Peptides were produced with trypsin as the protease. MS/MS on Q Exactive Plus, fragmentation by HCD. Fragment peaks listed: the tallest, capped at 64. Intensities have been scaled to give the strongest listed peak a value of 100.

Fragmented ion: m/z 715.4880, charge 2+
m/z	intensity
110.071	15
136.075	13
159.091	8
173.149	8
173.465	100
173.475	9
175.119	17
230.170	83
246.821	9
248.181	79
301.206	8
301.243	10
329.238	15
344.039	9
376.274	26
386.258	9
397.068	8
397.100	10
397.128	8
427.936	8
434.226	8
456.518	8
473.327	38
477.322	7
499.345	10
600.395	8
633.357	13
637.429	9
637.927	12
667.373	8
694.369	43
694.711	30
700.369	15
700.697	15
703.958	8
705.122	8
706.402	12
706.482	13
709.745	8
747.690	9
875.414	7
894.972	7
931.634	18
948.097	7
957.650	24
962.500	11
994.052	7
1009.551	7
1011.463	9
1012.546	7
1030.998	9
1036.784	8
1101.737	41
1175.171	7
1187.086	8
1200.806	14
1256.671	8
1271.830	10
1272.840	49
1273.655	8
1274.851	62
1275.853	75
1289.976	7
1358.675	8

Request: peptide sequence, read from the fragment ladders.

The uncharged mass of the precursor at m/z 715.4880 (2+) is 1428.961 Da.

The y series goes from the C-terminus, and its starting value is water plus a proton (19.018):
y1 376.274: +357.256 = K(+229.16)
y2 473.327: +97.053 = P
y4 931.634: +458.307 = possibly K(+229.16) + T (order not shown)
y6 1101.737: +170.103 = possibly A + V, or G + L/I (order not shown)
Intact peptide (MH+) less the final y ion: 328.23 = V with the terminal +229.16

b ions, from the N-terminus, starting at a proton (1.007):
b1 329.238: +328.231 = V with the terminal +229.16
b2 386.258: +57.020 = G
b3 499.345: +113.087 = L/I
b4 600.395: +101.050 = T
b5 957.650: +357.255 = K(+229.16)
Remainder from the last b ion to MH+ minus water: 454.31 = possibly K(+229.16) + P (order not shown)

The match is the peptide [+229.1629]-VGITK[+229.1629]PK[+229.1629]. Its calculated mass is 1428.964 Da. Caveat: nothing in these steps tells L from I.

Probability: 99%
Interpreted peaks: 230.170 is tag ion; 301.243 is a1; 329.238 is b1; 376.274 is y1; 386.258 is b2; 473.327 is y2; 499.345 is b3; 600.395 is b4; 706.482 is precursor-H2O++; 931.634 is y4; 957.650 is b5; 1101.737 is y6